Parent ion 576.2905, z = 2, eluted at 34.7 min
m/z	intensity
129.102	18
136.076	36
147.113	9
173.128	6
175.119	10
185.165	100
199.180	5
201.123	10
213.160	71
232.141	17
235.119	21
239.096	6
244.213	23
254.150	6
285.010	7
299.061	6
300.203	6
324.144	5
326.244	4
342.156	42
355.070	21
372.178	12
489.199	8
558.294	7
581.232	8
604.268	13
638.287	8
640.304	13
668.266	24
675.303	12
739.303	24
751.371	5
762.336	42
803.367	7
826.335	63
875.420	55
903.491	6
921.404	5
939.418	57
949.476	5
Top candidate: VILSASSM(+15.99)DGR, almost certain
Modified residues: oxidation on M8
Molecular formula: C46H82N14O18S
Calculated mass: 1150.5652 Da
Mass error: +1.1 ppm
Intensity explained: 65%
Bonds covered: 7 of 10
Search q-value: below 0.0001
Organism: Entamoeba histolytica
Precursor neutral mass: 1150.566 Da
Peaks accounted for: [(185.165, "a2"), (213.160, "b2"), (826.335, "y8"), (939.418, "y9"), (875.420, "y9-CH4SO"), (762.336, "y8-CH4SO"), (739.303, "y7"), (668.266, "y6"), (232.141, "y2"), (604.268, "y6-CH4SO"), (675.303, "y7-CH4SO"), (175.119, "y1"), (201.123, "internal-LS"), (581.232, "y5"), (173.128, "internal-LS-CO"), (921.404, "y9-H2O"), (326.244, "b3")]

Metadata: organism=Entamoeba histolytica HM-1:IMSS. The proteins were cleaved with trypsin. The mass spectrometer was Orbitrap Fusion Lumos.